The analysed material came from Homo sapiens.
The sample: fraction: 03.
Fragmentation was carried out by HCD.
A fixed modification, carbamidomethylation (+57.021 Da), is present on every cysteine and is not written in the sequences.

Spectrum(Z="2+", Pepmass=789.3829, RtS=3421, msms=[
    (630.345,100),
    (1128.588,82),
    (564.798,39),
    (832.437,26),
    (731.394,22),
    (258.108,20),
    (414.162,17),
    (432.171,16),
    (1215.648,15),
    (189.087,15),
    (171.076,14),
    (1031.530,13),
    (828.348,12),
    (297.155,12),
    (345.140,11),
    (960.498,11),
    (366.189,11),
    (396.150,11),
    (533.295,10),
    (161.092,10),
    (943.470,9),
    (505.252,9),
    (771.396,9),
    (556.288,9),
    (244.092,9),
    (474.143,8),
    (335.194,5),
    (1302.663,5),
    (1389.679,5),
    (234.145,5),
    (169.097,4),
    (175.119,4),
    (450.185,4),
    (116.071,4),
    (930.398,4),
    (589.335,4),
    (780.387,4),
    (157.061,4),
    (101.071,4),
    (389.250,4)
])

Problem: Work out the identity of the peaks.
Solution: 234.145: y2, 335.194: y3, 533.295: y5, 630.345: y6, 731.394: y7, 832.437: y8, 960.498: y9, 1031.530: y10, 1128.588: y11, 564.798: y11++, 1302.663: y13, 1389.679: y14, 189.087: b2, 450.185: b5, 943.470: y9-NH3, 556.288: y11-NH3++, 171.076: b2-H2O, 258.108: b3-H2O, 345.140: b4-H2O, 432.171: b5-H2O, 161.092: a2, 780.387: precursor-H2O++, 169.097: internal-PA, 297.155: internal-PAQ, 101.071: imm. Q

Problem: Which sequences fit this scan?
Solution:
* STSSSPAQTTPPTTSK, fairly confident

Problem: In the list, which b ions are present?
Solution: b2 and b5.

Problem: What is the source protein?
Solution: Mucin-5AC (MUC5AC, P98088), residues 1482 to 1497.

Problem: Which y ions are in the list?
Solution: y2, y3, y5, y6, y7, y8, y9, y10, y11, y13 and y14.